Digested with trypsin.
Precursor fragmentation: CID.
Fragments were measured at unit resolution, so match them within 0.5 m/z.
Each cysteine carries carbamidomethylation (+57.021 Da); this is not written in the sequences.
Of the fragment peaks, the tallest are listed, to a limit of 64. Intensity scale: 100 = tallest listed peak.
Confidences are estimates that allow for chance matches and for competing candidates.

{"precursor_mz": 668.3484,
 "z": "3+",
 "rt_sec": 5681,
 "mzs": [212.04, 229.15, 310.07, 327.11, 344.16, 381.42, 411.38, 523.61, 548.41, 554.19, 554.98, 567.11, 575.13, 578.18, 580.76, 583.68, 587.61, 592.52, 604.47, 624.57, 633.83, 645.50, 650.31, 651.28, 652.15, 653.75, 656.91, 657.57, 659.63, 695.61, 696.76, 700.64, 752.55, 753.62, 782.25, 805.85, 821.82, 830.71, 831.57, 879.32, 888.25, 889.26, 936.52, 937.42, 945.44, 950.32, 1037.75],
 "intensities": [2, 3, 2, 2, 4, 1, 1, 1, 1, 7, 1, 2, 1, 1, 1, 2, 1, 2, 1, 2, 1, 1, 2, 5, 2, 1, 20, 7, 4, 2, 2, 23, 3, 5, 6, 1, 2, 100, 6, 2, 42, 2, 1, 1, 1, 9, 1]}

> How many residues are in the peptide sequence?
Residue count: 17.

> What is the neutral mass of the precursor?
The value is 2002.023 Da, the product of (m/z − 1.00728) and 3.

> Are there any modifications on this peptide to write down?
Yes (a heavy SILAC label on K17).

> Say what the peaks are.
700.64 -> y12^2, 782.25 -> y13^2, 830.71 -> y14^2, 554.19 -> y14^3, 888.25 -> y15^2, 229.15 -> b2, 344.16 -> b3, 212.04 -> b2-17

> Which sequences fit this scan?
NNDPYPQELEHTALLIK[Label:13C(6)15N(2)]
Confidence: 0.99